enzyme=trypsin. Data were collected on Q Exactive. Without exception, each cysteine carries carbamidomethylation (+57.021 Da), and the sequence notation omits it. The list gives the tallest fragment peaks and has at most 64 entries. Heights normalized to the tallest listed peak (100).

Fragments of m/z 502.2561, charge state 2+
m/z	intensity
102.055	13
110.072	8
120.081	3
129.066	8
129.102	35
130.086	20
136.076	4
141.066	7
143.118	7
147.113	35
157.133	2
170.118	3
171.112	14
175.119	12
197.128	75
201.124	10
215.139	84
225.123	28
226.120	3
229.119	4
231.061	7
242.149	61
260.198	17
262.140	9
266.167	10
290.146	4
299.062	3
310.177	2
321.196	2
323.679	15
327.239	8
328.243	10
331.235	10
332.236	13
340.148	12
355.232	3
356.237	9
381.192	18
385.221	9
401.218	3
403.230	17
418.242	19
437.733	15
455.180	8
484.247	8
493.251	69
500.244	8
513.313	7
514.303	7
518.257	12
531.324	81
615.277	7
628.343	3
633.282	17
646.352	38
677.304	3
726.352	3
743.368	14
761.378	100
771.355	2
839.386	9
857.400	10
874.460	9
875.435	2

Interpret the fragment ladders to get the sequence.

The 2+ precursor ion, m/z 502.2561, has neutral mass 1002.498 Da.

y series, C-terminal end first, starting from the mass of water plus a proton (19.018):
y1 147.113: +128.095 = K
y2 262.140: +115.027 = D
y3 418.242: +156.102 = R
y4 531.324: +113.082 = L/I
y5 646.352: +115.028 = D
y6 761.378: +115.026 = D
y7 874.460: +113.082 = L/I
Subtract the last y ion from the whole peptide (MH+): 129.04 = E

Record: peptide ELDDLRDK, matched; mass 1002.498 Da, calculated. The ladders do not distinguish L from I.

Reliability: near certain
Annotated peaks: 102.055 [a1+], 129.102 [y1-H2O+], 130.086 [y1-NH3+], 147.113 [y1+], 201.124 [internal LD-CO], 215.139 [a2+], 225.123 [b2-H2O+], 229.119 [internal LD], 231.061 [internal DD], 262.140 [y2+], 266.167 [y4++], 323.679 [y5++], 340.148 [b3-H2O+], 381.192 [y6++], 385.221 [internal DLR], 401.218 [y3-NH3+], 418.242 [y3+], 437.733 [y7++], 455.180 [b4-H2O+], 493.251 [p-H2O++], 500.244 [internal DDLR], 513.313 [y4-H2O+], 514.303 [y4-NH3+], 531.324 [y4+], 628.343 [y5-H2O+], 646.352 [y5+], 743.368 [y6-H2O+], 761.378 [y6+], 839.386 [b7-H2O+], 857.400 [b7+], 874.460 [y7+]